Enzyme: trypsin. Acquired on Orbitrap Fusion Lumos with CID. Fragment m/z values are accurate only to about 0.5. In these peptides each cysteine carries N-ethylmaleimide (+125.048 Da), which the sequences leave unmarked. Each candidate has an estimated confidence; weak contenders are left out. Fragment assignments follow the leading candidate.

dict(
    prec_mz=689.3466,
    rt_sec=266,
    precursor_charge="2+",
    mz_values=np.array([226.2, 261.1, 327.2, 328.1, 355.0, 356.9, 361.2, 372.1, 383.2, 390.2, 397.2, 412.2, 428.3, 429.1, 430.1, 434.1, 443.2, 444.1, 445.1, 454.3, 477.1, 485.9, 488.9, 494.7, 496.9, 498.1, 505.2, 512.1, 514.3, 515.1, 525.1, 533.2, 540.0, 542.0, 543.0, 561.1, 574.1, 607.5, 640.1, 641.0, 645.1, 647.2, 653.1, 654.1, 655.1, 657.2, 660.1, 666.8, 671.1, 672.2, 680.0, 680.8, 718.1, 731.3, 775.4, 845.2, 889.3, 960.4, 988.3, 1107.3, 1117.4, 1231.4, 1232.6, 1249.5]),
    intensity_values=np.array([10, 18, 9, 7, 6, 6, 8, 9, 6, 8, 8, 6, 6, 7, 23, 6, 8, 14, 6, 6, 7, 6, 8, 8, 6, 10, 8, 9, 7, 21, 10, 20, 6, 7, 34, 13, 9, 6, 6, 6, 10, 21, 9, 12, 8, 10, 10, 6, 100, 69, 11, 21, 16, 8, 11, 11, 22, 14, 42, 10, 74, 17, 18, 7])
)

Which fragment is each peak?
261.1: y2 +NK | 390.2: y3 +E | 660.1: y6 +GNV | 731.3: y7 +A | 845.2: y8 +N | 1107.3: y10 +YV | 434.1: b3 +NRY | 533.2: b4 +V | 647.2: b5 +N | 718.1: b6 +A | 775.4: b7 +G | 889.3: b8 +N | 988.3: b9 +V | 494.7: b9^2 | 1117.4: b10 +E | 1231.4: b11 +N | 372.1: y3-18 | 515.1: b4-18 | 505.2: a4 | 960.4: a9 | 680.0: p-18^2

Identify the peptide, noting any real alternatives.
NRYVNAGNVENK (confidence 99%)

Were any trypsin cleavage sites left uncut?
Cleavage was missed after R2, for a total of 1.

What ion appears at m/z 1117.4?
Peak at m/z 1117.4, assigned b10: the first 10 residues (NRYVNAGNVE), charge 1+.

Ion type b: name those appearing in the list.
b3, b4, b5, b6, b7, b8, b9, b10 and b11.